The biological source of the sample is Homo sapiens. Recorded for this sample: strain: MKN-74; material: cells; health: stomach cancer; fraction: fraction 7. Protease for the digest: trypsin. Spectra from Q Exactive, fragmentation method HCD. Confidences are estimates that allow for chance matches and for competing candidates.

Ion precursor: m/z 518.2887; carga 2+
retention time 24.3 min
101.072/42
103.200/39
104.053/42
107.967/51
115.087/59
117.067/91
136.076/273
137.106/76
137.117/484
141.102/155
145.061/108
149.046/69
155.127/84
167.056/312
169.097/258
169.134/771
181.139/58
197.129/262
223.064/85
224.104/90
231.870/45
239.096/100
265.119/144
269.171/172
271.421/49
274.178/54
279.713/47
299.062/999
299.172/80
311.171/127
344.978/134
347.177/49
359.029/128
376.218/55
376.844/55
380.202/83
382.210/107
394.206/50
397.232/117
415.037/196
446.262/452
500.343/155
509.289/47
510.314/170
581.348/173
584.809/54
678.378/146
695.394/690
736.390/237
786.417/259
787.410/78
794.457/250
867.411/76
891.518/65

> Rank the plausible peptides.
GSPVNALQNK(+8) - high, 99%

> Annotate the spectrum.
695.394 (y6), 137.117 (y1-H2O), 446.262 (y8++), 794.457 (y7), 581.348 (y5), 269.171 (y2), 510.314 (y4), 311.171 (internal PVN), 397.232 (y3), 145.061 (b2), 382.210 (internal PVNA), 117.067 (a2), 224.104 (b3-H2O), 155.127 (y1), 380.202 (y3-NH3), 299.172 (internal NAL), 891.518 (y8), 101.072 (Q immonium)

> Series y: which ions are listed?
y1, y2, y3, y4, y5, y6, y7 and y8.

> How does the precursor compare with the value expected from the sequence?
The mass error is +2.7 ppm, as the calculated m/z is 518.2873.